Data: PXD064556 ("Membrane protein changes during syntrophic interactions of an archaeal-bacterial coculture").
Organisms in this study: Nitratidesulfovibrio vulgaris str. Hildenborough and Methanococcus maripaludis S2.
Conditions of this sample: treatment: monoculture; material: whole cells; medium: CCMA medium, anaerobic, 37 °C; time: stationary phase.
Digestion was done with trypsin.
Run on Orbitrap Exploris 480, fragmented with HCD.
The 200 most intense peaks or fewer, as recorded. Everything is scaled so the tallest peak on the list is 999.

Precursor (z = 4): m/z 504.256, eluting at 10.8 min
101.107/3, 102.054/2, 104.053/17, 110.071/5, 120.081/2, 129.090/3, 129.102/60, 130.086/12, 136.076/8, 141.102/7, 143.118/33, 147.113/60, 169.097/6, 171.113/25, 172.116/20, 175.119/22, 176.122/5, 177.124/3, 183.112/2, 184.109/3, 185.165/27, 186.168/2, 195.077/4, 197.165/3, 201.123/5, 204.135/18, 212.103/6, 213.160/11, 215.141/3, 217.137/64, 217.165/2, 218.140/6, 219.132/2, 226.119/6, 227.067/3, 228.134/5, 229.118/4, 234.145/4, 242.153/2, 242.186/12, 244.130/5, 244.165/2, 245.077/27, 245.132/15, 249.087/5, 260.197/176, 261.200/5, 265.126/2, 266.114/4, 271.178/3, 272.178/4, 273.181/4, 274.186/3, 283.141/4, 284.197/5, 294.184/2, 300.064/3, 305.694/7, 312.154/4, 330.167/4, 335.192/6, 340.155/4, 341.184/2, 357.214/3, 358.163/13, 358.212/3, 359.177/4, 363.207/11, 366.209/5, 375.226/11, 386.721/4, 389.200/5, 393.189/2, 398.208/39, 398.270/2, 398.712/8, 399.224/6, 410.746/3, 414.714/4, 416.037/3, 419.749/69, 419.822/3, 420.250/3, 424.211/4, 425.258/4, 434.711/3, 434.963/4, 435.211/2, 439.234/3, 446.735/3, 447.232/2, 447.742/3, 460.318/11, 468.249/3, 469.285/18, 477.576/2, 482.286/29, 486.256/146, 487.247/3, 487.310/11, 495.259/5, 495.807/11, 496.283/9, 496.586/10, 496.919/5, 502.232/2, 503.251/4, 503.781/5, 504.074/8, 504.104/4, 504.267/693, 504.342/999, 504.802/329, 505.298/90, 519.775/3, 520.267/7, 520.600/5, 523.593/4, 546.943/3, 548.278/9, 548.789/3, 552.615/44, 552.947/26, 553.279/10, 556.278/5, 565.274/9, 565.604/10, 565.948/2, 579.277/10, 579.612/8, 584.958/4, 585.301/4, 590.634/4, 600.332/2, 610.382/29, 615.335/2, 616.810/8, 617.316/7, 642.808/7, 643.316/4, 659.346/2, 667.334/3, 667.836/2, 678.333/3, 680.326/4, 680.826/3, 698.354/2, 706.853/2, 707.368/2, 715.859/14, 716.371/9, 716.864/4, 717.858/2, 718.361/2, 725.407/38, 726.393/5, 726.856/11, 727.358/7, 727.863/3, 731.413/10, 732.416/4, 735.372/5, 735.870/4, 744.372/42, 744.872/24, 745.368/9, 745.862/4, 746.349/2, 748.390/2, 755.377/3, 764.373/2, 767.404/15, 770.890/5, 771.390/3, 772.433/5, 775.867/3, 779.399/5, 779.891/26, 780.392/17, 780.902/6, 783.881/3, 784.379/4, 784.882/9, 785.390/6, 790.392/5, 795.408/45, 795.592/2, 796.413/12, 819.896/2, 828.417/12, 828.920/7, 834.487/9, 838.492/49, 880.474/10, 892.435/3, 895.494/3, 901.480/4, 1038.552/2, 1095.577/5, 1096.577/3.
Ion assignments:
- 147.113: y1
- 204.135: y2
- 659.346: y6
- 772.433: y7
- 386.721: y7++
- 901.480: y8
- 519.775: y9++
- 548.278: y10++
- 616.810: y11++
- 667.334: y12++
- 715.859: y13++
- 477.576: y13+++
- 744.372: y14++
- 496.586: y14+++
- 779.891: y15++
- 520.267: y15+++
- 828.417: y16++
- 552.615: y16+++
- 414.714: y16++++
- 590.634: y17+++
- 245.132: b2
- 359.177: b3
- 678.333: b13++
- 565.948: b16+++
- 129.102: y1-H2O
- 130.086: y1-NH3
- 706.853: y13-H2O++
- 735.372: y14-H2O++
- 770.890: y15-H2O++
- 819.896: y16-NH3++
- 764.373: b8-H2O
- 217.137: a2
- 226.119: internal-PAG
- 283.141: internal-NPA
- 393.189: internal-GPTH
- 101.107: imm(K)
- 102.054: imm(E)
- 104.053: imm(M)
- 110.071: imm(H)
- 218.140: a2 13C
- 496.919: y14+++ 13C
- 520.600: y15+++ 13C
- 552.947: y16+++ 13C
- 553.279: y16+++ 13C2
- 617.316: y11++ 13C
- 667.836: y12++ 13C
- 735.870: y14-H2O++ 13C
- 744.872: y14++ 13C
- 745.368: y14++ 13C2
- 771.390: y15-H2O++ 13C
- 780.392: y15++ 13C
- 828.920: y16++ 13C
First choice: MINPAGPTHGHEIRPSDGK
Match confidence: confident
Close rivals: nothing close
Elemental formula: C85H136N28O27S
Monoisotopic mass: 2012.9850 Da
Explained intensity: 15%
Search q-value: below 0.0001
Precursor neutral mass: 2012.995 Da
Stretches of unproven order: M1-I2, R14-S16